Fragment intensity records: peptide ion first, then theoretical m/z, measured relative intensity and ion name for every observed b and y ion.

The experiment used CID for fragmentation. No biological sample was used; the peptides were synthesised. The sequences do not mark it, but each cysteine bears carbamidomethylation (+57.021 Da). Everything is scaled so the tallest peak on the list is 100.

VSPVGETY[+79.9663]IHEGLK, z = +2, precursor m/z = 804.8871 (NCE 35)
317.218 -> I=1 (y3),
383.229 -> I=2 (b4),
446.261 -> I=2 (y4),
569.293 -> I=3 (b6),
583.320 -> I=3 (y5),
613.776 -> I=4 (y10(2+)),
663.310 -> I=3 (y11(2+)),
670.341 -> I=1 (b7),
696.404 -> I=3 (y6),
711.837 -> I=100 (y12(2+)),
731.834 -> I=1 (b13(2+)),
755.353 -> I=10 (y13(2+)),
913.370 -> I=1 (b8),
939.434 -> I=5 (y7),
1026.454 -> I=1 (b9),
1040.481 -> I=8 (y8),
1163.513 -> I=2 (b10),
1169.524 -> I=2 (y9),
1226.545 -> I=12 (y10),
1292.556 -> I=1 (b11),
1325.614 -> I=2 (y11),
1462.661 -> I=1 (b13)

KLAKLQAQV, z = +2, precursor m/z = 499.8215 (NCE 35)
242.186 -> I=14 (b2),
246.145 -> I=10 (y2),
313.223 -> I=16 (b3),
317.182 -> I=8 (y3),
343.713 -> I=4 (y6(2+)),
377.253 -> I=10 (b7(2+)),
379.232 -> I=4 (y7(2+)),
435.774 -> I=12 (y8(2+)),
441.318 -> I=100 (b4),
445.241 -> I=8 (y4),
554.402 -> I=18 (b5),
558.325 -> I=10 (y5),
682.461 -> I=20 (b6),
686.420 -> I=10 (y6),
753.498 -> I=28 (b7),
757.457 -> I=58 (y7),
870.541 -> I=62 (y8),
881.557 -> I=6 (b8)

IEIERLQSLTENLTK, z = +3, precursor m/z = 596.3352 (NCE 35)
243.134 -> I=9 (b2),
441.756 -> I=2 (b7(2+)),
485.261 -> I=2 (b4),
541.814 -> I=2 (b9(2+)),
604.330 -> I=2 (y5),
651.872 -> I=1 (y11(2+)),
705.378 -> I=7 (y6),
716.394 -> I=12 (y12(2+)),
770.422 -> I=2 (b13(2+)),
772.936 -> I=100 (y13(2+)),
818.462 -> I=1 (y7),
837.457 -> I=8 (y14(2+)),
905.494 -> I=4 (y8)

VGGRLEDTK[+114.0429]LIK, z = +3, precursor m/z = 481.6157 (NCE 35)
147.113 -> I=3 (y1),
157.097 -> I=1 (b2),
260.197 -> I=4 (y2),
306.677 -> I=1 (b6(2+)),
358.737 -> I=4 (y5(2+)),
364.190 -> I=3 (b7(2+)),
373.281 -> I=5 (y3),
414.714 -> I=1 (b8(2+)),
416.250 -> I=3 (y6(2+)),
535.783 -> I=5 (b9(2+)),
592.325 -> I=9 (b10(2+)),
612.346 -> I=4 (b6),
615.419 -> I=5 (y4),
643.875 -> I=25 (y10(2+)),
648.867 -> I=15 (b11(2+)),
672.386 -> I=100 (y11(2+)),
716.466 -> I=3 (y5),
727.373 -> I=4 (b7),
828.421 -> I=2 (b8),
831.493 -> I=2 (y6)

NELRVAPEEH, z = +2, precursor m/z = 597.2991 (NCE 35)
244.093 -> I=2 (b2),
285.119 -> I=14 (y2),
357.177 -> I=2 (b3),
414.162 -> I=1 (y3),
475.756 -> I=51 (y8(2+)),
511.215 -> I=56 (y4),
513.278 -> I=8 (b4),
519.764 -> I=2 (b9(2+)),
540.278 -> I=5 (y9(2+)),
582.252 -> I=7 (y5),
612.346 -> I=8 (b5),
681.320 -> I=6 (y6),
683.383 -> I=82 (b6),
780.436 -> I=4 (b7),
837.421 -> I=5 (y7),
909.479 -> I=63 (b8),
950.505 -> I=6 (y8),
1038.521 -> I=100 (b9)

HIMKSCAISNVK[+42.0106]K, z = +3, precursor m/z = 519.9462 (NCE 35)
251.150 -> I=23 (b2),
299.163 -> I=2 (b5(2+)),
317.218 -> I=15 (y2),
365.727 -> I=1 (y6(2+)),
379.178 -> I=4 (b6(2+)),
382.191 -> I=6 (b3),
401.245 -> I=1 (y7(2+)),
414.696 -> I=16 (b7(2+)),
416.287 -> I=6 (y3),
471.238 -> I=24 (b8(2+)),
481.260 -> I=3 (y8(2+)),
510.286 -> I=41 (b4),
514.754 -> I=1 (b9(2+)),
530.330 -> I=8 (y4),
571.776 -> I=4 (b10(2+)),
588.824 -> I=7 (y10(2+)),
597.318 -> I=3 (b5),
617.362 -> I=61 (y5),
621.310 -> I=8 (b11(2+)),
654.344 -> I=100 (y11(2+)),
706.363 -> I=14 (b12(2+)),
710.886 -> I=57 (y12(2+)),
730.446 -> I=24 (y6),
757.348 -> I=3 (b6),
801.483 -> I=13 (y7),
828.385 -> I=3 (b7),
941.470 -> I=3 (b8),
961.514 -> I=3 (y8),
1048.546 -> I=7 (y9),
1241.613 -> I=1 (b11)

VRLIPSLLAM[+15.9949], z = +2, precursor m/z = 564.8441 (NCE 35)
166.053 -> I=5 (y1),
237.090 -> I=16 (y2),
350.174 -> I=14 (y3),
369.261 -> I=2 (b3),
390.261 -> I=3 (b7(2+)),
446.803 -> I=3 (b8(2+)),
463.258 -> I=7 (y4),
482.345 -> I=100 (b4),
515.310 -> I=5 (y9(2+)),
550.291 -> I=17 (y5),
579.398 -> I=2 (b5),
647.343 -> I=72 (y6),
666.430 -> I=2 (b6),
760.427 -> I=3 (y7),
779.514 -> I=19 (b7),
873.511 -> I=3 (y8),
892.598 -> I=43 (b8),
963.635 -> I=48 (b9)

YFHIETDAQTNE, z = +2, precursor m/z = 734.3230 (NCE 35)
262.103 -> I=11 (y2),
363.151 -> I=30 (y3),
448.198 -> I=11 (b3),
489.222 -> I=8 (b8(2+)),
491.210 -> I=16 (y4),
553.251 -> I=27 (b9(2+)),
561.282 -> I=16 (b4),
562.247 -> I=11 (y5),
579.257 -> I=5 (y10(2+)),
603.775 -> I=19 (b10(2+)),
652.791 -> I=22 (y11(2+)),
660.796 -> I=51 (b11(2+)),
677.274 -> I=22 (y6),
690.325 -> I=38 (b5),
778.321 -> I=11 (y7),
791.372 -> I=14 (b6),
906.399 -> I=27 (b7),
907.364 -> I=19 (y8),
977.436 -> I=41 (b8),
1020.448 -> I=5 (y9),
1105.495 -> I=100 (b9),
1206.543 -> I=54 (b10)